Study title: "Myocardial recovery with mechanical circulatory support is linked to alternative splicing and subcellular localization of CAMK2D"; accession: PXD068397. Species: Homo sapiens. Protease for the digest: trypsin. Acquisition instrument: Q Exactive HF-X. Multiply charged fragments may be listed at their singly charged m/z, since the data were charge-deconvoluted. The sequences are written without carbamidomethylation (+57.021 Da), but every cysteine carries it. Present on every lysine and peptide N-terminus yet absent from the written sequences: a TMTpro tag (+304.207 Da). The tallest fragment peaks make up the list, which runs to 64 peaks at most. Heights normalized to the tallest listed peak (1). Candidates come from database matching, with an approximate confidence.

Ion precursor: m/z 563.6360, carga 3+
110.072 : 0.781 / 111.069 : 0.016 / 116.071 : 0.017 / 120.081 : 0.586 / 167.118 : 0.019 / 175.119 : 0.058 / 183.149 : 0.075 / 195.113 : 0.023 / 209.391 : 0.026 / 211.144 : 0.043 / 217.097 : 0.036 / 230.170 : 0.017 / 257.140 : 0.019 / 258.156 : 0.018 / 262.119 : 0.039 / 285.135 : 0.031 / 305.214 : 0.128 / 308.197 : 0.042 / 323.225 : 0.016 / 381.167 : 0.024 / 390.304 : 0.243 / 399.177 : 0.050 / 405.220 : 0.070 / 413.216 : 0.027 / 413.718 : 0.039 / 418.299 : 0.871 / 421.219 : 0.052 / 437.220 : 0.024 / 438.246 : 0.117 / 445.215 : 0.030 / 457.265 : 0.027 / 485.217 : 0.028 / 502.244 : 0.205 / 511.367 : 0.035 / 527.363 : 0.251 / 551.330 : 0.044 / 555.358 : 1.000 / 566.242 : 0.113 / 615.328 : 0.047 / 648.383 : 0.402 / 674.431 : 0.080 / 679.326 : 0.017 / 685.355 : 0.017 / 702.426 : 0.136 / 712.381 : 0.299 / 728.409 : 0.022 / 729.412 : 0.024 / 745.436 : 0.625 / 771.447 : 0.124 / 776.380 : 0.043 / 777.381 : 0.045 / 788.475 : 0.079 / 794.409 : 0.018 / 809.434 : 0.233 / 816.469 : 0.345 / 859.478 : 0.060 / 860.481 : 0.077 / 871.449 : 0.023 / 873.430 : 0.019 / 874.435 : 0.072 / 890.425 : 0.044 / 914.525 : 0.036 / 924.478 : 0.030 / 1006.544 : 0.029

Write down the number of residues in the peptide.
A total of 11 residues.

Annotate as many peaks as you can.
110.072 is imm(H) | 120.081 is imm(F) | 167.118 is PP-CO internal | 175.119 is y1 | 183.149 is PL-CO internal | 195.113 is PP internal | 211.144 is PL internal | 257.140 is HF-CO internal | 258.156 is y2-CH4SO | 262.119 is FN internal | 285.135 is HF internal | 305.214 is tag ion | 308.197 is PPL internal | 390.304 is a1 | 399.177 is HFN internal | 405.220 is y7-CH4SO 2+ | 418.299 is b1 | 437.220 is y7 2+ | 457.265 is b5 2+ | 502.244 is y4-CH4SO | 527.363 is a2 | 555.358 is b2 | 566.242 is y4 | 615.328 is y5-CH4SO | 674.431 is a3 | 679.326 is y5 | 702.426 is b3 | 712.381 is y6-CH4SO | 776.380 is y6 | 788.475 is a4 | 809.434 is y7-CH4SO | 816.469 is b4 | 873.430 is y7

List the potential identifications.
IHFNPPLPM[Oxidation]M[Oxidation]R (99%)

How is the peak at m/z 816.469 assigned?
m/z 816.469 is due to b4, that is, the first 4 residues (IHFN), charge 1+.

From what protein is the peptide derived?
Amine oxidase [flavin-containing] B (MAOB, P27338), residues 272 to 282.

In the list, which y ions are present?
y1, y4, y5, y6 and y7.

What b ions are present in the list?
b1, b2, b3, b4 and b5.